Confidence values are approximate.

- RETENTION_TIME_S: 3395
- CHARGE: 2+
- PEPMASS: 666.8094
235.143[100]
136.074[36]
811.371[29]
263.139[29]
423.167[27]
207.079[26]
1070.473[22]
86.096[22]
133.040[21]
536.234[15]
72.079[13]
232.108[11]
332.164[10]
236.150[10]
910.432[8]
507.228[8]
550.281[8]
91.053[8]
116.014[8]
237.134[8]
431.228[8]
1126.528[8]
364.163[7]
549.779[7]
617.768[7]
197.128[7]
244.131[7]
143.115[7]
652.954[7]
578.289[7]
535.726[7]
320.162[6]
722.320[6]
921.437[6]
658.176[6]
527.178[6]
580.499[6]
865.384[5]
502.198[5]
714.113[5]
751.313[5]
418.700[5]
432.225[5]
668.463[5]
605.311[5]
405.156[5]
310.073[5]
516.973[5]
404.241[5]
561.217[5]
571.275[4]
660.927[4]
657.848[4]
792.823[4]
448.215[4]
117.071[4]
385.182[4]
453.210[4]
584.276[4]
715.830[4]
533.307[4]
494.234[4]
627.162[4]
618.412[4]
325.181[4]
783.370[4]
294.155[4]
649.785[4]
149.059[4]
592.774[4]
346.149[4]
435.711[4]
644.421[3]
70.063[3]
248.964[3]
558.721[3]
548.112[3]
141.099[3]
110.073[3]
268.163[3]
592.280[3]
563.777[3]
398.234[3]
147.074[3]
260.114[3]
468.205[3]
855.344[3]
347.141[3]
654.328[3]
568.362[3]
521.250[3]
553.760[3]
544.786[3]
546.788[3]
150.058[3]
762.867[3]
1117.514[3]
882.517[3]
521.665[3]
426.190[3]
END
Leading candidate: YVC[+57.0215]VPHEQLGM
ID confidence: 0.99
Intensity explained: 50%
Backbone bonds with an ion: 7 of 10
From protein: Halocyanin (hcp5, I3R3N3)
Position in protein: 149-159
Species: Haloferax mediterranei
Neutral mass: 1331.604 Da
Identified fragments: 150.058: y1, 207.079: y2, 320.162: y3, 448.215: y4, 811.371: y7, 910.432: y8, 1070.473: y9, 263.139: b2, 423.167: b3, 507.228: b8++, 1126.528: b9, 592.280: b10++, 405.156: b3-H2O, 235.143: a2, 197.128: internal VP, 70.063: imm P, 72.079: imm V, 86.096: imm L/I, 110.073: imm H, 133.040: imm C(cam), 136.074: imm Y

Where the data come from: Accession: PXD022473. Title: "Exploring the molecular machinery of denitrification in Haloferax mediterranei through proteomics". The sample is from Haloferax mediterranei ATCC 33500. Peptides were generated by digestion with trypsin. MS2 fragmentation method: CID.